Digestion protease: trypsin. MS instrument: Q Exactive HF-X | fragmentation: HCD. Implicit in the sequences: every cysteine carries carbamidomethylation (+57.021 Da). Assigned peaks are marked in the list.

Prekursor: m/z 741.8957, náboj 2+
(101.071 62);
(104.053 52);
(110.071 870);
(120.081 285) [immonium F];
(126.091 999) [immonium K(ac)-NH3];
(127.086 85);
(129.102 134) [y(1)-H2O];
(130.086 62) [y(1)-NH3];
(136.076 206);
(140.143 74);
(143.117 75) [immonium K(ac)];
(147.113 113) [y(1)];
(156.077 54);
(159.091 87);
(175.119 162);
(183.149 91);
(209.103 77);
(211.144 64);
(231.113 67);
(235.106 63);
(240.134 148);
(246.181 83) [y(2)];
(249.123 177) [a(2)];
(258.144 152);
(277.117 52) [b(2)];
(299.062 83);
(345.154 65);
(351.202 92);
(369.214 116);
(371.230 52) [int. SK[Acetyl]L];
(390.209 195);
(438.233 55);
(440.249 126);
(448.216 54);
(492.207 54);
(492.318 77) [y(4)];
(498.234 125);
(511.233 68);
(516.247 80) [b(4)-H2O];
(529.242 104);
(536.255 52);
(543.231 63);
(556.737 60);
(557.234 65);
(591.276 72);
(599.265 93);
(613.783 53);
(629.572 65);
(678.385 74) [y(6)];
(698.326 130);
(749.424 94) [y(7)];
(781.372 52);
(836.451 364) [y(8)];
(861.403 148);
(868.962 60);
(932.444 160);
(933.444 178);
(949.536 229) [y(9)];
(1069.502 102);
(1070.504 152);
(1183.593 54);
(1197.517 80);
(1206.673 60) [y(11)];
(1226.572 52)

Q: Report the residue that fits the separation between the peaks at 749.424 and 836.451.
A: Gap 87.027: serine (S), residue mass 87.032.

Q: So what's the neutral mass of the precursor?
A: (m/z − 1.00728) × 2 = 1481.777 Da.

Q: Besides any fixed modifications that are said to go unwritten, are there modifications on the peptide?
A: Yes. Modification(s): acetylation on K4.

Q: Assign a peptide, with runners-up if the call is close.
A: EFSK[Acetyl]LSAADFVVK
ID confidence: secure, 99%
Other contenders: none

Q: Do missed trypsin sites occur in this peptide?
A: None.

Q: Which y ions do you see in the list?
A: y1, y2, y4, y6, y7, y8, y9 and y11.

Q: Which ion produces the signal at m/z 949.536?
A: m/z 949.536 is identified as y(9), representing the last 9 residues (LSAADFVVK), charge 1+.